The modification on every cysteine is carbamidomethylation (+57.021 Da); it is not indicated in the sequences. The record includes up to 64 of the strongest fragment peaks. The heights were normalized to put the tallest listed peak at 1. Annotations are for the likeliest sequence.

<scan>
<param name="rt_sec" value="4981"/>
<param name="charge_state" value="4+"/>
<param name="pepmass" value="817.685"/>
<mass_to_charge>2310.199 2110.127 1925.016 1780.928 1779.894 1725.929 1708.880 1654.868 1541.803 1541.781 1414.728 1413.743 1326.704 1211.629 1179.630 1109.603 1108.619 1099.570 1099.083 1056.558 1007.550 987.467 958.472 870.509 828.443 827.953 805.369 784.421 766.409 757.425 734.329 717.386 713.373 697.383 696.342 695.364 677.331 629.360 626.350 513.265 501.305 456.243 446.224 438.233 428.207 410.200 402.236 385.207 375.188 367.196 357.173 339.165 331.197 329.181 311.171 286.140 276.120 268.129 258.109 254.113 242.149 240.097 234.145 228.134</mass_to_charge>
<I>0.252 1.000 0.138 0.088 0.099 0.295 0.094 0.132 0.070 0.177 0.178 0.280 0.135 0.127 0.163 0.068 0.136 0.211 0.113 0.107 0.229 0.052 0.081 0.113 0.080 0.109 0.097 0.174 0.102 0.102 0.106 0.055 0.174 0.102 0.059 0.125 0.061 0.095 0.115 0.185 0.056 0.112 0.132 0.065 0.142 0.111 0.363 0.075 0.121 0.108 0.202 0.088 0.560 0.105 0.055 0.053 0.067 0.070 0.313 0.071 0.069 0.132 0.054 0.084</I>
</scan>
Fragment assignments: 228.134 -> internal-VQ, 234.145 -> y2, 242.149 -> y5-H2O 2+, 258.109 -> b3-H2O, 268.129 -> internal-PST-H2O, 276.120 -> b3, 286.140 -> internal-PST, 311.171 -> internal-TVQ-H2O, 329.181 -> internal-TVQ, 331.197 -> y3, 357.173 -> b4-H2O, 375.188 -> b4, 385.207 -> y4-NH3, 402.236 -> y4, 428.207 -> b5-H2O, 446.224 -> b5, 456.243 -> internal-PSSLA, 501.305 -> y5, 513.265 -> internal-PSTVQ, 626.350 -> internal-PSTVQL, 629.360 -> y6, 757.425 -> y7, 827.953 -> y15 2+, 870.509 -> y8, 958.472 -> b10, 1007.550 -> y9, 1099.083 -> y21 2+, 1108.619 -> y10, 1179.630 -> y11, 1326.704 -> y12, 1413.743 -> y13, 1541.803 -> y14, 1654.868 -> y15, 1708.880 -> b18-H2O, 1725.929 -> y16, 1925.016 -> b20-NH3, 2110.127 -> y20, 2310.199 -> y22
What it could be:
  SSTVAPSTVQLSPSSLALQSFATHLQQVAPSK	99%
Modified residues: none; Molecular formula: C143H235N39O48; Intensity explained: 70%; Backbone bonds with an ion: 21 of 31; Protein: Peroxisomal ATPase PEX6 (SMACR_01643, A0A8S9A059); Protein positions: 90-121; Organism: Sordaria macrospora; Neutral mass: 3266.711 Da; Order not shown by the fragments: S1-T3, P6-Q10, P13-L16, S31-K32

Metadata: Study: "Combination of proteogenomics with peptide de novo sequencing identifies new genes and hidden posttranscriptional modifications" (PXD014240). The sample is from Sordaria macrospora. Digested with trypsin.